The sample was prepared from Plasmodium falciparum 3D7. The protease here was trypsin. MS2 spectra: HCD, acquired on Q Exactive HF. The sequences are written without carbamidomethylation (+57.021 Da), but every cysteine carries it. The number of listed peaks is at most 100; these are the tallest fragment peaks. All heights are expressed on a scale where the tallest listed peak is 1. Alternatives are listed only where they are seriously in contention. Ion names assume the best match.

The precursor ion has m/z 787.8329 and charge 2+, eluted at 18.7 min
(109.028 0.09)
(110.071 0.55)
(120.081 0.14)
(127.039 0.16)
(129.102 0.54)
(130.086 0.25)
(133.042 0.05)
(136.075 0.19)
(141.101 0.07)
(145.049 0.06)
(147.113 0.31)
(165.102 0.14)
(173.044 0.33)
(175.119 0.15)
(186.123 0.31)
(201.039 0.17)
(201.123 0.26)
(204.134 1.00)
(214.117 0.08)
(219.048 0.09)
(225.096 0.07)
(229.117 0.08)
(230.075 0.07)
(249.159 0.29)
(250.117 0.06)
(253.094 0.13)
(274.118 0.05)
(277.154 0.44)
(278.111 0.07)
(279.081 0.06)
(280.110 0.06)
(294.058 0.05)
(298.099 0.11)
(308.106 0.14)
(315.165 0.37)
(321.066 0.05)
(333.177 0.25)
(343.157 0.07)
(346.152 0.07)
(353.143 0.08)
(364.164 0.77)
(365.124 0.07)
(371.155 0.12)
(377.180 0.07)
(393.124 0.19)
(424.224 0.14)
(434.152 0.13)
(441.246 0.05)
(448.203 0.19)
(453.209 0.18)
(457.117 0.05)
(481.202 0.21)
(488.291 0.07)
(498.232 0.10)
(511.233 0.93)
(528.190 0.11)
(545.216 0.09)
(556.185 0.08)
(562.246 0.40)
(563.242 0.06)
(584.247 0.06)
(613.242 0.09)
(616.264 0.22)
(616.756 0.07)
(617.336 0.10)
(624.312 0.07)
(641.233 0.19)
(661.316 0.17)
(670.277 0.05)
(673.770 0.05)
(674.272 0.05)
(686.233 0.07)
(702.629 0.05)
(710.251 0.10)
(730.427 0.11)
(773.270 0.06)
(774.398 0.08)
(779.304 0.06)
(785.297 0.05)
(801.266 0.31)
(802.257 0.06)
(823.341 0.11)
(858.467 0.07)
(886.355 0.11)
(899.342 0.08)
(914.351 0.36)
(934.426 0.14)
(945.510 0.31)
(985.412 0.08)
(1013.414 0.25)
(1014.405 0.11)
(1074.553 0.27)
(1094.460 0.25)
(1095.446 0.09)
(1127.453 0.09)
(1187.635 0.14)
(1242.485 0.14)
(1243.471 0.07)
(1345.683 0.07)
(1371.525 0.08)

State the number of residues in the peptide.
13 residues.

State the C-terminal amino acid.
K, lysine.

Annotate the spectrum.
110.071 imm(H), 129.102 y1-H2O, 130.086 y1-NH3, 133.042 imm(C(cam)), 147.113 y1, 186.123 y2-H2O, 201.123 a2, 204.134 y2, 229.117 b2, 315.165 y3-H2O, 333.177 y3, 434.152 int CCL, 448.203 y4, 453.209 a4, 481.202 b4, 545.216 y5-NH3, 562.246 y5, 613.242 a5, 616.264 y10 2+, 641.233 b5, 661.316 y6, 673.770 y11 2+, 674.272 y11 2+ isotope, 773.270 a6, 774.398 y7, 801.266 b6, 886.355 a7, 914.351 b7, 934.426 y8, 1013.414 b8, 1094.460 y9, 1127.453 b9, 1242.485 b10, 1371.525 b11

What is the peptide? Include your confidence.
* DLDHCCLVNDEGK | near certain